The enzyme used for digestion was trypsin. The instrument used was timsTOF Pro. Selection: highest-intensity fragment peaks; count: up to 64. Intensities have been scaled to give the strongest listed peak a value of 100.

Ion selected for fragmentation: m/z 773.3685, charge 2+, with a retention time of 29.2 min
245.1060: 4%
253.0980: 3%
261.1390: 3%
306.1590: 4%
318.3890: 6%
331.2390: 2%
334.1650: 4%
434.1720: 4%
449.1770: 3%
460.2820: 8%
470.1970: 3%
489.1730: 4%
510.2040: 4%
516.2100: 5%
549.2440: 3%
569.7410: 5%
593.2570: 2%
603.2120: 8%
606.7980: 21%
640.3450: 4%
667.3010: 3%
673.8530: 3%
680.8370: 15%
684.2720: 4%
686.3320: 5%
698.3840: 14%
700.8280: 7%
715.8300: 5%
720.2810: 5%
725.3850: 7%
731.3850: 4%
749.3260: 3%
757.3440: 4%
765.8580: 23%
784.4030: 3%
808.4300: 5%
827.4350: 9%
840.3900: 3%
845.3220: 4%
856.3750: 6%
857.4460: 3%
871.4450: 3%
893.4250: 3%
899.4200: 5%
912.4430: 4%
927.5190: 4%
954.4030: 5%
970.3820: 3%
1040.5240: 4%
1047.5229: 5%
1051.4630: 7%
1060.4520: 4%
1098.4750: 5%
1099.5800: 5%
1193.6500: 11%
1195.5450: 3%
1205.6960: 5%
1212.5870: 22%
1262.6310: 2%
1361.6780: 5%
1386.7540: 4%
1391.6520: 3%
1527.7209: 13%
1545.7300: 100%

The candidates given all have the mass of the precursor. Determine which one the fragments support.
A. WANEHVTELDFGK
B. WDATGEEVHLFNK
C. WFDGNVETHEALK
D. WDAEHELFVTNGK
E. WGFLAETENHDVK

The peptide is WFDGNVETHEALK (C).

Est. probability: 0.99
Ion assignments:
m/z 306.1590: a2
m/z 331.2390: y3
m/z 449.1770: b3
m/z 460.2820: y4
m/z 603.2120: b5-NH3
m/z 606.7980: y11^2+
m/z 698.3840: y6
m/z 827.4350: y7
m/z 1040.5240: y9
m/z 1195.5450: y11-NH3
m/z 1212.5870: y11
m/z 1545.7300: p